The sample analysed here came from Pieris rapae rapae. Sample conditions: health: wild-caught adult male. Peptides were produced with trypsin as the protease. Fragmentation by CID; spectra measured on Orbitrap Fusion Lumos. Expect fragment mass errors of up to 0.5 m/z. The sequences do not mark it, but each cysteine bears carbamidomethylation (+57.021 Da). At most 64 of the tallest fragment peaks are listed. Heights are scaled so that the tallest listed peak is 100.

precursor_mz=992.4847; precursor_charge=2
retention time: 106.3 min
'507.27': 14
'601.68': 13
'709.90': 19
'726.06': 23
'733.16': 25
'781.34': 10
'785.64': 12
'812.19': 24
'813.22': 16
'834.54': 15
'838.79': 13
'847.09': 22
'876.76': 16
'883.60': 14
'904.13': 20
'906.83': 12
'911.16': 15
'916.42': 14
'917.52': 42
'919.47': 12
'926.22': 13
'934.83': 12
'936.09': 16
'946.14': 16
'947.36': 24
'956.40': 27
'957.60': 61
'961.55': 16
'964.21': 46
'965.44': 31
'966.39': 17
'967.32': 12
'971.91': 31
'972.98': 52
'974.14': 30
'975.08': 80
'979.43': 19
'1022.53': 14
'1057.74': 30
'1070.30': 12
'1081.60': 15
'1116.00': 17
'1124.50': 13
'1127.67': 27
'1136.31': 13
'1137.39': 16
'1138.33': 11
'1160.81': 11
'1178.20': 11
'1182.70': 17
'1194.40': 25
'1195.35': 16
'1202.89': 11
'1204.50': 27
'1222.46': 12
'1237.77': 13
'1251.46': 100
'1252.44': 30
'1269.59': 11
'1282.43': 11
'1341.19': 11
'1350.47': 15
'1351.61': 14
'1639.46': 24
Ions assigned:
812.19  y6
1137.39  y9
1194.40  y10
1251.46  y11
1350.47  y12
733.16  b6
926.22  b9-H2O
911.16  y7 or y16++
1138.33  y9 isotope
1195.35  y10 isotope
1252.44  y11 isotope
1351.61  y12 isotope
Proposed sequence: YLEDLVGGPEVFDDFLR - high
PTMs: none
Formula: C92H134N20O29
Intensity explained: 22%
Bond coverage: 5 of 16
Observed mass: 1982.955 Da